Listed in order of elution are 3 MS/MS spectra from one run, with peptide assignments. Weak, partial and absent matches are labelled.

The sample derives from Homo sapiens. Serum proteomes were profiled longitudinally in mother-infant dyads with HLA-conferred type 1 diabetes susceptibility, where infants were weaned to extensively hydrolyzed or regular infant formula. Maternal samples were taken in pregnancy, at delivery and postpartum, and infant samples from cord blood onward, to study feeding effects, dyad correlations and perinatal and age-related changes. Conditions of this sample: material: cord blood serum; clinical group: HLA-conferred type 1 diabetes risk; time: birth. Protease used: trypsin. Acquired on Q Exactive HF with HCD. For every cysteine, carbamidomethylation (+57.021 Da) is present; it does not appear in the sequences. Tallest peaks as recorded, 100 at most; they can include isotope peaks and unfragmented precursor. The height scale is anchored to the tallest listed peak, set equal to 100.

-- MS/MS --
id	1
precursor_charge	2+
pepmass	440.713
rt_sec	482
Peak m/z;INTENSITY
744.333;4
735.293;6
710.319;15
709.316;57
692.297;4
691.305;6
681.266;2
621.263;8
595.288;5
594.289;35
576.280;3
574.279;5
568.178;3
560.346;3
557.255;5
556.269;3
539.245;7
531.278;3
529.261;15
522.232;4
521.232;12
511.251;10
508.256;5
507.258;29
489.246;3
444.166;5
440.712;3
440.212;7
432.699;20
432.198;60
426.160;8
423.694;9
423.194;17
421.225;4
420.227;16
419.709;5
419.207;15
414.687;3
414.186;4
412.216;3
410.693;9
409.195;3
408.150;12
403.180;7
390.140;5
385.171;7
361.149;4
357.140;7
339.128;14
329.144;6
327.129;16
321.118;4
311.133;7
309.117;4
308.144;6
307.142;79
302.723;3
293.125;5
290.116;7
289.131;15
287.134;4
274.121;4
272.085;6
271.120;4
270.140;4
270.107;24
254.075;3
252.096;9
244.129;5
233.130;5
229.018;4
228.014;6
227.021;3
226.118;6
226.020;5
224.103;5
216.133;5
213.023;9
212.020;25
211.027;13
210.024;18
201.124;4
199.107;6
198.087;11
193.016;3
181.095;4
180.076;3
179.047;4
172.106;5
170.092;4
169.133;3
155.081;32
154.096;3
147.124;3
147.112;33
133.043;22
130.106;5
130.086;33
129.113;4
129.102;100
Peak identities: 129.102 [y1-H2O]; 130.086 [y1-NH3]; 130.106 [y1-H2O+i]; 133.043 [imm(C(cam))]; 147.112 [y1]; 172.106 [b1]; 201.124 [int(SL)]; 270.107 [b2-NH3]; 274.121 [int(LC)]; 287.134 [b2]; 289.131 [y2-H2O]; 290.116 [y2-NH3]; 307.142 [y2]; 308.144 [y2+i]; 357.140 [b3-NH3]; 403.180 [int(DSSL)]; 420.227 [y3]; 432.198 [precursor-NH3^2]; 432.699 [precursor-NH3^2+i]; 440.712 [precursor^2]; 444.166 [b4-NH3]; 489.246 [y4-H2O]; 507.258 [y4]; 556.269 [b5-H2O]; 557.255 [b5-NH3]; 574.279 [b5]; 576.280 [y5-H2O]; 594.289 [y5]; 595.288 [y5+i]; 691.305 [y6-H2O]; 709.316 [y6]; 710.319 [y6+i]
Peptide matches:
#1 (carb)-KDSSLCK (prob. 0.90)

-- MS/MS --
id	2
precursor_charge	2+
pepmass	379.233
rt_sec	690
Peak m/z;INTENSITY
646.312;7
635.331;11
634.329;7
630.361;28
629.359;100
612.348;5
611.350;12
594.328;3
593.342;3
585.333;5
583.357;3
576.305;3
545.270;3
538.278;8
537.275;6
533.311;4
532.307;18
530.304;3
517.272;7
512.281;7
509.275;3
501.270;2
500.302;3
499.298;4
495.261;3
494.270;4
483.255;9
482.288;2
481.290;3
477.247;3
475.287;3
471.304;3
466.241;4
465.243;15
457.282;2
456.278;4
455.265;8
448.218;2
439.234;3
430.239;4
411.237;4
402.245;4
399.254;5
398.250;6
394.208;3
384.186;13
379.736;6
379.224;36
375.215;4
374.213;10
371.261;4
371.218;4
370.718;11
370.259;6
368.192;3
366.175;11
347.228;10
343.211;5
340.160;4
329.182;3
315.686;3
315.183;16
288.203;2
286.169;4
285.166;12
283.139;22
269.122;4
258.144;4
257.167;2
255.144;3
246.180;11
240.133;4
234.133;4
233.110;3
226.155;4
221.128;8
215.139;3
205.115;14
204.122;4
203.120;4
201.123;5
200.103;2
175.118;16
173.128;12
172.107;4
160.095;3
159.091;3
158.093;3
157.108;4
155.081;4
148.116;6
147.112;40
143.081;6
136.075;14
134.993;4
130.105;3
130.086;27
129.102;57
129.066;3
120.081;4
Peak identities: 129.102 [y1-H2O]; 130.086 [y1-NH3]; 130.105 [y1-H2O+i]; 147.112 [y1]; 148.116 [y1+i]; 226.155 [b2]; 246.180 [y2]; 258.144 [y5-NH3^2]; 283.139 [int(PGQ)]; 315.183 [y6^2]; 315.686 [y6^2+i]; 329.182 [int(QTV)]; 347.228 [y3]; 370.718 [precursor-NH3^2]; 371.218 [precursor-NH3^2+i]; 384.186 [int(PGQT)]; 394.208 [b4-NH3]; 411.237 [b4]; 475.287 [y4]; 483.255 [int(PGQTV)]; 494.270 [b5-H2O]; 512.281 [b5]; 532.307 [y5]; 533.311 [y5+i]; 583.357 [a6]; 593.342 [b6-H2O]; 594.328 [b6-NH3]; 611.350 [b6]; 612.348 [b6+i]; 629.359 [y6]; 630.361 [y6+i]
Peptide matches:
#1 KPGQTVK (prob. 0.99)

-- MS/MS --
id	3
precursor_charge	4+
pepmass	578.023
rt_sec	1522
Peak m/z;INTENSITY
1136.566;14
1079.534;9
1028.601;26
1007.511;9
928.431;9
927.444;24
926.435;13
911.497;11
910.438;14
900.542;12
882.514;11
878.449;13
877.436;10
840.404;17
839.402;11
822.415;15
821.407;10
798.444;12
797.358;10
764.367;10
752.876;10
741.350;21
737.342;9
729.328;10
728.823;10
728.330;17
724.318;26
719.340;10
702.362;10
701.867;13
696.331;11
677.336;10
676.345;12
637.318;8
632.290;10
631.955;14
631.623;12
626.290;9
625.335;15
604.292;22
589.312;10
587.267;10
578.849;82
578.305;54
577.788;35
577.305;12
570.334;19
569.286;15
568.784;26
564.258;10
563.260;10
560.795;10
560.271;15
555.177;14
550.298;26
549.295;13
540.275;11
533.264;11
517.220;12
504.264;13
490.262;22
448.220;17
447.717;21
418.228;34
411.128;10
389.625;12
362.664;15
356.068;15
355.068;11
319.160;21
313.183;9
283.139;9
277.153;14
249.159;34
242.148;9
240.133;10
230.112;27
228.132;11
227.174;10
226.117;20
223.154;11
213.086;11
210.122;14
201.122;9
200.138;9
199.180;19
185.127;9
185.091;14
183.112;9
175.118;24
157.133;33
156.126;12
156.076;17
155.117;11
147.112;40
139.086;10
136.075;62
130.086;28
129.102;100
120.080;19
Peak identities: no ion series assigned
Peptide matches: not identified